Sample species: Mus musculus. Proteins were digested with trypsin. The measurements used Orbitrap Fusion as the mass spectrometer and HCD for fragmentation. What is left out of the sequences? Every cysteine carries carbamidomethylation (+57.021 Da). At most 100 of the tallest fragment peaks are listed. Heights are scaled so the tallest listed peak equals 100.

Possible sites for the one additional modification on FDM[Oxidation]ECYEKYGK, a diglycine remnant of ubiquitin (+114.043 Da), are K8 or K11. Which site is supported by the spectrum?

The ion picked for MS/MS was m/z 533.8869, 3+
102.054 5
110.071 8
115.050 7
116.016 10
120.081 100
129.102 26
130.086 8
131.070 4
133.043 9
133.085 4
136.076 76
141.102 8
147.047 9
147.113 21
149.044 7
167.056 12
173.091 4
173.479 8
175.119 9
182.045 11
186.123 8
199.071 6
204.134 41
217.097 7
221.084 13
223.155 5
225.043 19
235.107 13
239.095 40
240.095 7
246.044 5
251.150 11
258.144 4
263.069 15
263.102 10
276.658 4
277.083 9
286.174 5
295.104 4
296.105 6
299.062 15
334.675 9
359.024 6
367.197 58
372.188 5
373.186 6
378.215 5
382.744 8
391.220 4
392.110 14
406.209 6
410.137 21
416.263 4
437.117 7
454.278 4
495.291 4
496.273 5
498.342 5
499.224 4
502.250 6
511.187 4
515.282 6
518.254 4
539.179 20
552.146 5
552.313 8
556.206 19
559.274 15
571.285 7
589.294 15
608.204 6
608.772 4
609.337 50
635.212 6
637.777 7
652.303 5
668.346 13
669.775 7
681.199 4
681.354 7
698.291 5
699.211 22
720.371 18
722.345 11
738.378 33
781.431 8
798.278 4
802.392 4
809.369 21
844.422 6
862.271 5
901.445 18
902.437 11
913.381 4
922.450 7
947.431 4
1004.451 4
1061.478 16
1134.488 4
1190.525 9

y1 at 147.113, y2 at 204.134 and y3 at 367.197 can be matched with the modification on K8, but not with it on K11. Answer: K8 (FDM[Oxidation]ECYEK[GG]YGK).

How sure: 99%
Fragment annotation:
147.113: y1
204.134: y2
367.197: y3
609.337: y4
738.378: y5
901.445: y6
1061.478: y7
1190.525: y8
263.102: b2
410.137: b3
539.179: b4
699.211: b5
862.271: b6
129.102: y1-H2O
130.086: y1-NH3
186.123: y2-H2O
720.371: y5-H2O
635.212: b5-CH4SO
681.199: b5-H2O
798.278: b6-CH4SO
235.107: a2
511.187: a4
263.069: internal DM[Oxidation]
277.083: internal M[Oxidation]E
372.188: internal EK[GG]
378.215: internal K[GG]Y-CO
392.110: internal DM[Oxidation]E
406.209: internal K[GG]Y
437.117: internal M[Oxidation]EC
552.146: internal DM[Oxidation]EC
102.054: E immonium
120.081: F immonium
133.043: C(cam) immonium
136.076: Y immonium